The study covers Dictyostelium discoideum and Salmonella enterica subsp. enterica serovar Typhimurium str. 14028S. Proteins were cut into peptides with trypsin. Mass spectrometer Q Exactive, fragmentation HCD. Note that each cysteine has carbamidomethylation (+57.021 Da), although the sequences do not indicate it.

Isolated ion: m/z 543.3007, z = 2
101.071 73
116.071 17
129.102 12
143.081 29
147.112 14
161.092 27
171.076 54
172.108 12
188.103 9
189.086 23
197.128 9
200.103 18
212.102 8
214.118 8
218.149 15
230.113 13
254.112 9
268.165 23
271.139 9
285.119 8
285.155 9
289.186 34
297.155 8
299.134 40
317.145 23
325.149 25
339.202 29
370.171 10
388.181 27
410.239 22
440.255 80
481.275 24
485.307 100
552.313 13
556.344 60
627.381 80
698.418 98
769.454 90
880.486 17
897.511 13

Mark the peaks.
147.11 y(1) +K | 218.15 y(2) +A | 289.19 y(3) +A | 485.31 y(5) +PV | 556.34 y(6) +A | 627.38 y(7) +A | 698.42 y(8) +A | 769.45 y(9) +A | 897.51 y(10) +Q | 189.09 b(2) +ST | 317.15 b(3) +Q | 388.18 b(4) +A | 129.10 y(1)-H2O | 880.49 y(10)-NH3 | 171.08 b(2)-H2O | 299.13 b(3)-H2O | 370.17 b(4)-H2O | 161.09 a(2) | 143.08 int(AA) | 172.11 int(QA-CO) | 197.13 int(PV) | 200.10 int(QA) | 212.10 int(TQ-H2O) | 214.12 int(AAA) | 230.11 int(TQ) | 268.17 int(APV) | 271.14 int(QAA) | 285.16 int(AAAA) | 339.20 int(AAPV) | 101.07 imm Q

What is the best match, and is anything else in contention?
STQAAAAPVAAK
Match confidence: firm

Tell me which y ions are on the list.
y1, y2, y3, y5, y6, y7, y8, y9 and y10.

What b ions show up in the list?
b2, b3 and b4.

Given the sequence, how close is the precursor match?
With a calculated m/z of 543.3011, the error comes to -0.8 ppm.